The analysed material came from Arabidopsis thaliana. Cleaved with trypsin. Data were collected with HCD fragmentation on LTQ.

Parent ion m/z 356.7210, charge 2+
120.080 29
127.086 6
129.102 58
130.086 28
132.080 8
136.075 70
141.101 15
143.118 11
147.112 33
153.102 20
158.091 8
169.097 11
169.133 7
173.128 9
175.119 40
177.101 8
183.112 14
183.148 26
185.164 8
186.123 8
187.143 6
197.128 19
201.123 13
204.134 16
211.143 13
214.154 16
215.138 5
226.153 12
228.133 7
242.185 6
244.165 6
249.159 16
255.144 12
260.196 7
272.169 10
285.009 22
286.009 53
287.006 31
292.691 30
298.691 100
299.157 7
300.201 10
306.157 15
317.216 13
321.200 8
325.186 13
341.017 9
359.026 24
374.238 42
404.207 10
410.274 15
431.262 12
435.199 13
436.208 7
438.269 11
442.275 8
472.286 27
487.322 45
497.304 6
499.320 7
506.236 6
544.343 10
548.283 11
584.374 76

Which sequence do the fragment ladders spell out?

From precursor m/z 356.7210 and charge 2+, the neutral mass comes to 711.427 Da.

The y ions, taken from the C-terminus, build up from water plus a proton (19.018):
y1 147.112: +128.094 = K
y2 260.196: +113.084 = L/I
y3 317.216: +57.020 = G
y4 374.238: +57.022 = G
y5 487.322: +113.084 = L/I
y6 584.374: +97.052 = P
The whole peptide (MH+) lies 128.06 above the last y ion, matching A with the terminal +57.02

[+57.0215]-APLGGLK matches; calculated mass 711.428 Da. Caveat: nothing in these steps tells L from I.

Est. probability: 0.90
Ions assigned: 129.102 is y1-18; 130.086 is y1-17; 147.112 is y1; 228.133 is internal LGG; 242.185 is y2-18; 244.165 is y5^2; 260.196 is y2; 292.691 is y6^2; 317.216 is y3; 325.186 is internal PLGG; 374.238 is y4; 438.269 is internal PLGGL; 487.322 is y5; 584.374 is y6